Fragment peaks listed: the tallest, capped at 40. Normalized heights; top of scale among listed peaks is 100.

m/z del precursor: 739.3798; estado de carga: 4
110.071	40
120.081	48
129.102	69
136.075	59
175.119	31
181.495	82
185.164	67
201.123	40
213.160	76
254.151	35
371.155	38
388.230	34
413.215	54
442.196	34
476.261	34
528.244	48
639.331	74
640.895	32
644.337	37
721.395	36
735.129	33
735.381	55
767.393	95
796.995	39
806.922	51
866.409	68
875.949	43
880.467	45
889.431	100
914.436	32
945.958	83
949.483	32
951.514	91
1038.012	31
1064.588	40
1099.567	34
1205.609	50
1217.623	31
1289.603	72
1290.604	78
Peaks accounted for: 110.07 (imm. H); 136.08 (imm. Y); 175.12 (y1+); 201.12 (TV internal); 388.23 (y3+); 476.26 (y8++); 639.33 (y5+); 644.34 (b6+); 735.13 (parent-NH3++++); 735.38 (parent-NH3++++ isotope); 767.39 (y6+); 806.92 (y14++); 880.47 (y7+); 889.43 (b16++); 945.96 (b17++); 951.51 (y8+); 1038.01 (b19++); 1064.59 (y9+); 1099.57 (y19++); 1205.61 (b11+)
Best match: KATVEDLGDYLHNTGYLIALQNHVNR 0.90
Modified residues: none
Monoisotopic mass: 2953.5046 Da
Precursor mass error: -4.9 ppm
Share of listed intensity explained: 51%
Protein's organism: Toxoplasma gondii
Measured neutral mass: 2953.490 Da

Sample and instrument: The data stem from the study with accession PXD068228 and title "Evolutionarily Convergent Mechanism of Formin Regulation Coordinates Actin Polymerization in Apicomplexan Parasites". This sample is of Toxoplasma gondii ME49 origin. Sample details: strain: ME49; extract: in-gel tryptic digest. Proteolysis: trypsin. The mass spectrometer used for acquisition was Orbitrap Eclipse.